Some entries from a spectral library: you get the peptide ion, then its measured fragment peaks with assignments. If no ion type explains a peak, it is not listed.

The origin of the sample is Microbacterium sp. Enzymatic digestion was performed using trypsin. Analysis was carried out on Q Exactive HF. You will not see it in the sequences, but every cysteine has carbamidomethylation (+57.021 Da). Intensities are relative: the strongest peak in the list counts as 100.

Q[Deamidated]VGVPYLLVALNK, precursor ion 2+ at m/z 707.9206
1030.630|100 [y9]
129.102|75 [y1-H2O]
201.124|59 [a2]
286.140|56 [b3]
211.108|51 [b2-H2O]
268.129|34 [b3-H2O]
229.118|24 [b2]
261.124|22 [internal PY]
445.280|21 [y4]
233.129|19 [internal PY-CO]
487.293|17 [internal PYLL]
357.212|17 [y3-NH3]
586.360|16 [internal PYLLV]
544.346|13 [y5]
261.156|10 [y2]
1186.716|10 [y11]
200.140|8 [internal LN-CO]
933.578|8 [y8]
102.056|8 [a1]
136.076|7 [immonium Y]
185.165|6 [internal LV-CO]
147.113|4 [y1]
397.281|4 [internal LLVA]
228.134|3 [internal LN]
130.086|3 [y1-NH3]
213.159|3 [internal LV]
385.211|3 [b4]
227.177|3 [internal LL]
157.097|3 [internal VG]
171.113|3 [internal VA]
284.197|2 [internal LVA]
1013.606|2 [y9-NH3]
197.129|2 [internal VP]
367.198|2 [b4-H2O]
Reliability: 99%

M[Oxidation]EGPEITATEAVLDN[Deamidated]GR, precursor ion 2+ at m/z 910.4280
1147.566|100 [y11]
232.140|75 [y2]
347.167|47 [y3]
1046.517|44 [y10]
277.085|38 [b2]
975.475|31 [y9]
1486.730|31 [y14]
1543.778|27 [y15]
334.106|16 [b3]
1260.662|15 [y12]
284.125|14 [internal EGP]
575.285|13 [y5]
227.103|13 [internal PE]
874.430|12 [y8]
560.204|12 [b5]
745.382|11 [y7]
249.089|10 [a2]
462.197|10 [y4]
Reliability: 99%

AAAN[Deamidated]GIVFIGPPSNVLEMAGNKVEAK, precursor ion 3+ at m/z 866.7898
1189.615|100 [y11]
1076.536|94 [y10]
471.255|92 [a6]
286.140|89 [internal N[Deamidated]GI]
947.505|87 [y9]
329.182|86 [y3-H2O]
745.407|77 [y7]
1586.815|71 [y15]
347.193|71 [y3]
1117.602|70 [b23-H2O 2+]
499.251|70 [b6]
218.150|68 [y2]
386.166|67 [b5]
244.093|67 [internal AN[Deamidated]G]
1740.888|59 [y17]
816.459|59 [y8]
871.456|53 [y17 2+ iso1]
842.444|53 [y16 2+]
315.130|52 [internal AAN[Deamidated]G]
385.209|45 [internal N[Deamidated]GIV]
214.119|27 [b3]
870.951|26 [y17 2+]
339.166|26 [internal GPPS]
201.123|23 [y2-NH3]
1489.742|23 [y14]
481.238|22 [b6-H2O]
400.218|21 [y8-NH3 2+]
1288.694|20 [y12]
1402.758|19 [y13]
598.318|19 [b7]
268.165|19 [internal IGP]
446.261|18 [y4]
1683.855|18 [y16]
608.340|17 [internal PPSNVL]
243.108|17 [internal AGN]
200.139|14 [y2-H2O]
Reliability: 95%

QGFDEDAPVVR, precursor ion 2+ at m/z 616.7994
120.081|100 [immonium F]
175.119|64 [y1]
541.346|49 [y5]
470.308|46 [y4]
656.375|41 [y6]
900.439|20 [y8]
785.412|20 [y7]
101.071|16 [a1]
186.088|16 [b2]
316.127|16 [b3-NH3]
168.077|15 [b2-H2O]
Reliability: 99%